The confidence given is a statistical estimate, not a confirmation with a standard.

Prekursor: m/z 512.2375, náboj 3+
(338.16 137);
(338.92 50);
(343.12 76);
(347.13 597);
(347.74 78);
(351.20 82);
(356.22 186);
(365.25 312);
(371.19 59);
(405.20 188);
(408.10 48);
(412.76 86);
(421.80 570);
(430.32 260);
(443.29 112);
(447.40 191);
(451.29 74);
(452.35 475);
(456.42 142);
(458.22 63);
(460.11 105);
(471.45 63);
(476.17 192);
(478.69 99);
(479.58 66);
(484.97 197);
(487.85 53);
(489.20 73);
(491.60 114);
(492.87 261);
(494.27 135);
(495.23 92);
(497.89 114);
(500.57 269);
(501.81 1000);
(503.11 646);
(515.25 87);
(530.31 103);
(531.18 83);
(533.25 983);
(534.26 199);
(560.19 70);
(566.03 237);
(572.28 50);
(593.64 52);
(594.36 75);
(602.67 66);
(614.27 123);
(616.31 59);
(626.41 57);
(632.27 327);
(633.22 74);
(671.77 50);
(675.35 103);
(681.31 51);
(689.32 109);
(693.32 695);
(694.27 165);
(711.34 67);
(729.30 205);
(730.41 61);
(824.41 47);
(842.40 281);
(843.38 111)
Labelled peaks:
405.20: y3 +TER
476.17: y4 +A
533.25: y5 +G
693.32: y6 +C[Carbamidomethyl]
347.13: y6²⁺
452.35: y8²⁺ +PL
503.11: y9²⁺ +T
632.27: b5
729.30: b6 +P
365.25: b6²⁺
842.40: b7 +L
421.80: b7²⁺
501.81: b8²⁺ +C[Carbamidomethyl]
530.31: b9²⁺ +G
566.03: b10²⁺ +A
616.31: b11²⁺ +T
458.22: y4-H2O
515.25: y5-H2O
614.27: b5-H2O
711.34: b6-H2O
824.41: b7-H2O
492.87: b8-H2O²⁺
534.26: y5 iso1
633.22: b5 iso1
694.27: y6 iso1
730.41: b6 iso1
843.38: b7 iso1
Putative IDs:
* [Carbamidomethyl]-C[Carbamidomethyl]LAETPLC[Carbamidomethyl]GATER [60%]
* C[Carbamidomethyl]LAE[Carbamidomethyl]TPLC[Carbamidomethyl]GATER [10%]
The site of the modification is ambiguous.
Observed mass: 1533.691 Da

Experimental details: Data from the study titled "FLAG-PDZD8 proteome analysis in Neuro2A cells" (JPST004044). Sample: Mus musculus. Digestion protease: trypsin. Mass spectrometer: LTQ Orbitrap. MS2 resolution: low (0.5 m/z tolerance).